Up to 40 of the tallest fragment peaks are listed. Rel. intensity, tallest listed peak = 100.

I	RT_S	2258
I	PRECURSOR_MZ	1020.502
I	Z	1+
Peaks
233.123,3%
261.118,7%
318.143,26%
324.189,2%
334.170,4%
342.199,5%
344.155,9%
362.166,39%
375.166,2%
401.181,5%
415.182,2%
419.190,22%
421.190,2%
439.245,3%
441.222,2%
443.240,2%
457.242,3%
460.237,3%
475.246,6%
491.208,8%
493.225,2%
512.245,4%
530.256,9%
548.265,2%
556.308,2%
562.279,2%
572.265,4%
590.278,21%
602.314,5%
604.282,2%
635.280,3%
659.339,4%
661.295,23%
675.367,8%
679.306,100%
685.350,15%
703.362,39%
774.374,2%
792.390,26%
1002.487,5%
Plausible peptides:
  EVIPYTPAM, probability 99%
PTMs: none | Elemental formula: C47H73N9O14S | Theoretical neutral mass: 1019.4998 Da | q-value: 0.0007 | From protein: Heme oxygenase 1 (HMOX1, P09601) | Protein positions: 103-111 | Organism: Homo sapiens | Observed mass: 1019.495 Da | Residues the ladder does not order: E1-V2, P7-M9
Ion assignments: 233.123 (int. PY-CO); 261.118 (int. PY); 318.143 (y3); 342.199 (b3); 344.155 (int. PYT-H2O); 362.166 (int. PYT); 401.181 (y4-H2O); 419.190 (y4); 439.245 (b4); 475.246 (int. IPYT); 530.256 (int. PYTPA); 602.314 (b5); 661.295 (y6-H2O); 675.367 (a6); 679.306 (y6); 685.350 (b6-H2O); 703.362 (b6); 774.374 (y7-H2O); 792.390 (y7); 1002.487 (precursor-H2O)

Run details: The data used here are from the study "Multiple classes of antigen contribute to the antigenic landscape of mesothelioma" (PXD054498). Material from Homo sapiens was analysed. Sample conditions: material: pleural effusion cells; clinical group: epithelioid malignant pleural mesothelioma; extract: HLA class I peptides (W6/32 immunoprecipitation). Note that the peptides were measured with no protease digestion. Source instrument: Bruker Daltonics timsTOF series.